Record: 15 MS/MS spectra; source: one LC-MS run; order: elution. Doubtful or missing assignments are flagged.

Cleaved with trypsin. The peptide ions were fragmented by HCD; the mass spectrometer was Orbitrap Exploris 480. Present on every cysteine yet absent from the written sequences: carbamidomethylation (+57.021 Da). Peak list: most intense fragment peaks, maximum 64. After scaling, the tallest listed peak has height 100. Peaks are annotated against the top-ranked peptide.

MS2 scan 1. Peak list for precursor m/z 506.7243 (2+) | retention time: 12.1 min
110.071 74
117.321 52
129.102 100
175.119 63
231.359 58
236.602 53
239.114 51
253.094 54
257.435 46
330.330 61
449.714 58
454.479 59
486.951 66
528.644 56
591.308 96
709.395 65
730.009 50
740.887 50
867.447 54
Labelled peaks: none
Possible peptides: unassigned

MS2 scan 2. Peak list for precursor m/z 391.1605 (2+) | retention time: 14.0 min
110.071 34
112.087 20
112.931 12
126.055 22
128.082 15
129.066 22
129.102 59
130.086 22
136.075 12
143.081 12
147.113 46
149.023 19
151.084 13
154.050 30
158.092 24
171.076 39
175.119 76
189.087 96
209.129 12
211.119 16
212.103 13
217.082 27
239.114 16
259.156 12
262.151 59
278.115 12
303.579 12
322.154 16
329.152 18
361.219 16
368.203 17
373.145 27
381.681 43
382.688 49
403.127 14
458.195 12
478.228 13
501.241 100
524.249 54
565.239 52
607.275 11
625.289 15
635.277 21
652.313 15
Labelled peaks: none
Possible peptides: not identified

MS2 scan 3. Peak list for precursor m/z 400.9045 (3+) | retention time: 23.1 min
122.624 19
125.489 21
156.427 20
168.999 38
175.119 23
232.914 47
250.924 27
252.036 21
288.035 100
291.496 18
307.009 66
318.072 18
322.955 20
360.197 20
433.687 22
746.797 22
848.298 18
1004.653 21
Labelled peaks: none
Possible peptides: unassigned

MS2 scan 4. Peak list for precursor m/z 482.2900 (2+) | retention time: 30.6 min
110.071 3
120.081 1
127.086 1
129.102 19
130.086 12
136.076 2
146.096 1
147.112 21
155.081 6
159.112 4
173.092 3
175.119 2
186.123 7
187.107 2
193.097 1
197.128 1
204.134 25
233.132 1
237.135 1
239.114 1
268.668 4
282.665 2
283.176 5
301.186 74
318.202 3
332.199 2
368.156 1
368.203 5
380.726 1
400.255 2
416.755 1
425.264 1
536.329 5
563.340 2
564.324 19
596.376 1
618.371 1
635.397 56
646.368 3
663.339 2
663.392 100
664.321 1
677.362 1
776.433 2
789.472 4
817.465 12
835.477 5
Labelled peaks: {"147.112": "y1", "204.134": "y2", "301.186": "y3", "400.255": "y4", "596.376": "y6", "425.264": "y8++", "368.203": "b4", "233.132": "b5++", "564.324": "b6", "282.665": "b6++", "663.392": "b7", "332.199": "b7++", "380.726": "b8++", "817.465": "b9", "129.102": "y1-H2O", "130.086": "y1-NH3", "186.123": "y2-H2O", "187.107": "y2-NH3", "283.176": "y3-H2O", "416.755": "y8-NH3++", "646.368": "b7-NH3", "536.329": "a6", "635.397": "a7", "789.472": "a9", "127.086": "internal-GP-CO", "155.081": "internal-GP", "197.128": "internal-PV"}
Possible peptides: {"GGPRPVVPGK": "very strong"}

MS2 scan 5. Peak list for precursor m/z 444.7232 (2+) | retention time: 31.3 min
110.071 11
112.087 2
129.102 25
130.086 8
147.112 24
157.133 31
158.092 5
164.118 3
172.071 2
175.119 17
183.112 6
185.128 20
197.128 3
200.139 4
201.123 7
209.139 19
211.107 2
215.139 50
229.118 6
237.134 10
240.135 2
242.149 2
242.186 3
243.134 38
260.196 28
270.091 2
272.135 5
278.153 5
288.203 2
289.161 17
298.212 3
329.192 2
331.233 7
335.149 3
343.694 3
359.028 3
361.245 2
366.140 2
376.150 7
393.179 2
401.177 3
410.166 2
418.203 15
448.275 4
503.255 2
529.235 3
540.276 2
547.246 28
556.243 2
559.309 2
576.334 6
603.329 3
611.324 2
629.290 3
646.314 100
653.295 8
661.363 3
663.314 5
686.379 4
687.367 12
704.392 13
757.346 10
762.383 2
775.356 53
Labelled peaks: {"175.119": "y1", "289.161": "y2", "418.203": "y3", "547.246": "y4", "646.314": "y5", "775.356": "y6", "243.134": "b2", "158.092": "y1-NH3", "272.135": "y2-NH3", "401.177": "y3-NH3", "529.235": "y4-H2O", "629.290": "y5-NH3", "757.346": "y6-H2O", "215.139": "a2", "201.123": "internal-EV-CO", "211.107": "internal-EV-H2O", "229.118": "internal-EV", "112.087": "R-NH3 immonium"}
Possible peptides: {"IEVEENR": "very strong"}

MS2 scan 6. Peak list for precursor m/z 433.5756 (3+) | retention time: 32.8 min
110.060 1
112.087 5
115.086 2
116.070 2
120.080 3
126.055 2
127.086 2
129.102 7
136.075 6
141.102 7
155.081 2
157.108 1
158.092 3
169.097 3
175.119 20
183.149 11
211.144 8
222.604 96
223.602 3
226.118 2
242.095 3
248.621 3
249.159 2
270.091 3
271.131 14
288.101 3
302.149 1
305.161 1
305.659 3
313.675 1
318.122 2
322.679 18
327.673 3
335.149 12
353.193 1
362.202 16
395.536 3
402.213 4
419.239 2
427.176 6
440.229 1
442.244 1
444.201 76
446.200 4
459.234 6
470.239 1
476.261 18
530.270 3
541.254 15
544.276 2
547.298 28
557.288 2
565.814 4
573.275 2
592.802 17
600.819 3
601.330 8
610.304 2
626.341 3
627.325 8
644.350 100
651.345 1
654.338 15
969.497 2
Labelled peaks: {"175.119": "y1", "335.149": "y2", "565.814": "y9++", "601.330": "y10++", "169.097": "b2", "226.118": "b3", "470.239": "b5", "626.341": "b6", "313.675": "b6++", "157.108": "y1-H2O", "158.092": "y1-NH3", "318.122": "y2-NH3", "305.161": "b4-H2O", "141.102": "a2", "442.244": "a5", "112.087": "R-NH3 immonium", "120.080": "F immonium"}
Possible peptides: {"PAGPFRIPKCR": "strong"}

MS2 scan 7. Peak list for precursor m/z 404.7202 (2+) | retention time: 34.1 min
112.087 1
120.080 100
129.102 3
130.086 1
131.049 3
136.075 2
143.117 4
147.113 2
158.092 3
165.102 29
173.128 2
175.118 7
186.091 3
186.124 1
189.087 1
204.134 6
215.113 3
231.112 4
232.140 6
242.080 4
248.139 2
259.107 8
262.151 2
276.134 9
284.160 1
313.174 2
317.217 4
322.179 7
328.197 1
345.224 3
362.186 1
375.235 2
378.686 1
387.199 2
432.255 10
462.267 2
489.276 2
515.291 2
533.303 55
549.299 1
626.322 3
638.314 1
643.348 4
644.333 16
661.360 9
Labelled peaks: {"175.118": "y1", "232.140": "y2", "345.224": "y3", "432.255": "y4", "533.303": "y5", "661.360": "y6", "276.134": "b2", "158.092": "y1-NH3", "215.113": "y2-NH3", "328.197": "y3-NH3", "515.291": "y5-H2O", "643.348": "y6-H2O", "644.333": "y6-NH3", "322.179": "y6-H2O++", "259.107": "b2-NH3", "248.139": "a2", "189.087": "internal-TS", "112.087": "R-NH3 immonium", "120.080": "F immonium"}
Possible peptides: {"FQTSIGR": "very strong"}

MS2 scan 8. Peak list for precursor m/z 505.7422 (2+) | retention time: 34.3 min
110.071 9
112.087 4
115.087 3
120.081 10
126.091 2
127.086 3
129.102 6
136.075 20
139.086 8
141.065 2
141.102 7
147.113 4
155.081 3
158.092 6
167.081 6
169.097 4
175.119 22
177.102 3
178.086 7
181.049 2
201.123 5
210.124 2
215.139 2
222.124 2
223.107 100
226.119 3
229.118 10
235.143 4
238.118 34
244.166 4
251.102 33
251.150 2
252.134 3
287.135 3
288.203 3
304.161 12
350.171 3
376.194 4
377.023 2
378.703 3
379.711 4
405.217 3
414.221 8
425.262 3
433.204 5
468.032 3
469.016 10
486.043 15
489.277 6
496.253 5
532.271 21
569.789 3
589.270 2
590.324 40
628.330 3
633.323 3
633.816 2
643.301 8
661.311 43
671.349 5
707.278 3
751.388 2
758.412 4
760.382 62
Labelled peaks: {"175.119": "y1", "304.161": "y2", "433.204": "y3", "532.271": "y4", "661.311": "y5", "760.382": "y6", "251.102": "b2", "350.171": "b3", "158.092": "y1-NH3", "287.135": "y2-NH3", "643.301": "y5-H2O", "223.107": "a2", "201.123": "internal-VE-CO", "229.118": "internal-VE", "112.087": "R-NH3 immonium", "136.075": "Y immonium"}
Possible peptides: {"SYVEVEER": "strong"}

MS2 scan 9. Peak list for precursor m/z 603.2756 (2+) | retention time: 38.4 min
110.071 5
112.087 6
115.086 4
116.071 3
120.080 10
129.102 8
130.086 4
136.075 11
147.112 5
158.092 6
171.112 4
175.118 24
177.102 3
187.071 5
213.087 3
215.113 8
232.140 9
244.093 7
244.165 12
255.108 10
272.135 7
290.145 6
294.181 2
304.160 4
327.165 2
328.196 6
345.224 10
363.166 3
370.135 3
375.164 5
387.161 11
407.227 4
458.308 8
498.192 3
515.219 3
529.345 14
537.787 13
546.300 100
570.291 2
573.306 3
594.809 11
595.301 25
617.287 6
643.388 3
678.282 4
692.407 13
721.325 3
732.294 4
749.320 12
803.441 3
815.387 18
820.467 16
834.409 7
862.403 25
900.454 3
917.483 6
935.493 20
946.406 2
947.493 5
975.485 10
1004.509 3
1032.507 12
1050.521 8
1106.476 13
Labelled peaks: {"175.118": "y1", "304.160": "y2", "617.287": "y5", "815.387": "y7", "187.071": "b2", "244.093": "b3", "158.092": "y1-NH3", "112.087": "R-NH3 immonium", "120.080": "F immonium"}
Possible peptides: {"GEGFPTPTDER": "strong"}
Likely also present: DRDQYAIIGR, 2+, precursor 603.81. Ions: y2 232.140, b2 272.135, y3 345.224, b3 387.161, y4 458.308, b4 515.219, y5 529.345, b5 678.282, y6 692.407, b6 749.320, y7 820.467, b7 862.403, y8 935.493, b8 975.485, b9 1032.507

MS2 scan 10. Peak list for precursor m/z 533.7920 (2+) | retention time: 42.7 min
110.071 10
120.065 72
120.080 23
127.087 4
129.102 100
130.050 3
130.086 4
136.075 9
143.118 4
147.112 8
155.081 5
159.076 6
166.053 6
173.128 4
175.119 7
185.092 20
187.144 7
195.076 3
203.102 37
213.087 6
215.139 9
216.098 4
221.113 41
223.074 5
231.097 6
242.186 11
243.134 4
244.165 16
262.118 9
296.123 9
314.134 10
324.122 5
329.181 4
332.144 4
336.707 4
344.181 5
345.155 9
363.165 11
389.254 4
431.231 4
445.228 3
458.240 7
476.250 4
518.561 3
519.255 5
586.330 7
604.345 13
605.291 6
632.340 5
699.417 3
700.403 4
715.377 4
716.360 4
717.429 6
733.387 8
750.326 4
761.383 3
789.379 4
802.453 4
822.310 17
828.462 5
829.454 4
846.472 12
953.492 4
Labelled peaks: none
Possible peptides: not identified

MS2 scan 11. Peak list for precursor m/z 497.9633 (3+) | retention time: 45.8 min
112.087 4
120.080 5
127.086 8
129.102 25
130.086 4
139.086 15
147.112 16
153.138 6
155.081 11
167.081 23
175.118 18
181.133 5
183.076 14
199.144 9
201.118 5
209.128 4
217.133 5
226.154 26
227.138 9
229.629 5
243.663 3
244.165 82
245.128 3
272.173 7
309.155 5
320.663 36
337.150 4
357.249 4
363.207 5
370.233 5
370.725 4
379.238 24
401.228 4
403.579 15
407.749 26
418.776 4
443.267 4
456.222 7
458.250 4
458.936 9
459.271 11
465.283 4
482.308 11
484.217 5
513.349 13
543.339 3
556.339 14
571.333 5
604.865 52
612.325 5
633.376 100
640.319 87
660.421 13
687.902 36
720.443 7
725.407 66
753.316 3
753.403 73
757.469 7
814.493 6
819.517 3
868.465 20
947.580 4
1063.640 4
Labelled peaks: none
Possible peptides: unknown

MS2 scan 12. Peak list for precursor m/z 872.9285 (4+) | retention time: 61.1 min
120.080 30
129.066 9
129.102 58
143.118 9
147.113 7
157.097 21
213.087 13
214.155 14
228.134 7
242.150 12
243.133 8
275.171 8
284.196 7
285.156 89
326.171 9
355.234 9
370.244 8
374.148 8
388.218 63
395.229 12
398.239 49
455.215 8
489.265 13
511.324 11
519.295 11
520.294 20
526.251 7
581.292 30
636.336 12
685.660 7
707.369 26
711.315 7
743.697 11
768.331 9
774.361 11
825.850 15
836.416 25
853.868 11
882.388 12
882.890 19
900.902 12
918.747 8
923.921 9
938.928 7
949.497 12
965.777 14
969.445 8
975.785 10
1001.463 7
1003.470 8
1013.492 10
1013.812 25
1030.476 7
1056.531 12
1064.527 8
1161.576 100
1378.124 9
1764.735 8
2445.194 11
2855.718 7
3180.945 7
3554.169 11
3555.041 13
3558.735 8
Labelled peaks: none
Possible peptides: no reliable match

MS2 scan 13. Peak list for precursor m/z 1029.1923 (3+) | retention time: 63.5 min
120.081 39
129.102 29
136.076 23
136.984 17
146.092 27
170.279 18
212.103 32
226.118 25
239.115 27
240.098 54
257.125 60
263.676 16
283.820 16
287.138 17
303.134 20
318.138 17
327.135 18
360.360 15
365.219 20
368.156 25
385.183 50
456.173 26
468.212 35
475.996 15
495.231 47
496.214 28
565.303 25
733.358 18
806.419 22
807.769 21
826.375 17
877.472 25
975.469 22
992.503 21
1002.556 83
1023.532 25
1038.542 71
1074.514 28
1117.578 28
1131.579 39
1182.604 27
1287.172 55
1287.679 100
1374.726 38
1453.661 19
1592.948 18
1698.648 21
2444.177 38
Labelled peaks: {"365.219": "y3", "565.303": "y5", "1002.556": "y9", "1117.578": "y10", "1374.726": "y13", "1038.542": "y20++", "1131.579": "y21++", "1287.172": "y24++", "257.125": "b2", "385.183": "b3", "129.102": "y1-H2O", "239.115": "b2-H2O", "240.098": "b2-NH3", "368.156": "b3-NH3", "495.231": "b4-H2O", "496.214": "b4-NH3", "806.419": "b7-H2O", "992.503": "b8-H2O", "212.103": "internal-PN", "226.118": "internal-QP", "120.081": "F immonium", "1287.679": "y24++ isotope"}
Possible peptides: {"QQQQPLTWPSGKNAFSGIDPNIIAEAFK": "strong"}

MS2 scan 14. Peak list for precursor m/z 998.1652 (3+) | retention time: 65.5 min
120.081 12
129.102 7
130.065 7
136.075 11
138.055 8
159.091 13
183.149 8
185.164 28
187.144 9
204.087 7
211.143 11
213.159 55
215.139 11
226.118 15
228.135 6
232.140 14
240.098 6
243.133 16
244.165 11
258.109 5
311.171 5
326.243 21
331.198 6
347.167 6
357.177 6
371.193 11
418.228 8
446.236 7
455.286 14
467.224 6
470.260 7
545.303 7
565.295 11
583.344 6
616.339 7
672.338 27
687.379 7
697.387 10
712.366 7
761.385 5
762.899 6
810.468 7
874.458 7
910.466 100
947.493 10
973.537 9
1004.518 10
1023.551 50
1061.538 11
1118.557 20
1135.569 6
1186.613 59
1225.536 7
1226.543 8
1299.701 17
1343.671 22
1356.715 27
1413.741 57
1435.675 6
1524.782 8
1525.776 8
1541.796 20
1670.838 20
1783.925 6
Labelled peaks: {"232.140": "y2", "347.167": "y3", "446.236": "y4", "545.303": "y5", "616.339": "y6", "687.379": "y7", "947.493": "y9", "1004.518": "y10", "1061.538": "y11", "1118.557": "y12", "1343.671": "y14", "672.338": "y14++", "215.139": "b2", "187.144": "a2", "371.193": "internal-VVDG", "136.075": "Y immonium", "159.091": "W immonium"}
Possible peptides: {"TIPLPVDGPESIEWDPQGGGPYAAVVDGR": "strong"}

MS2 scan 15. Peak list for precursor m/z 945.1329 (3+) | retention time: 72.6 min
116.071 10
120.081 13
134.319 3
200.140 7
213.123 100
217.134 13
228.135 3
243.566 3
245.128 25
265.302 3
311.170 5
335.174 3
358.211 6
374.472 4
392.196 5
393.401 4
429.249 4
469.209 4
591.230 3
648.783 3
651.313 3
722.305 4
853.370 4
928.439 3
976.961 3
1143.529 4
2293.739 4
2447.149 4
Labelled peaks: none
Possible peptides: unknown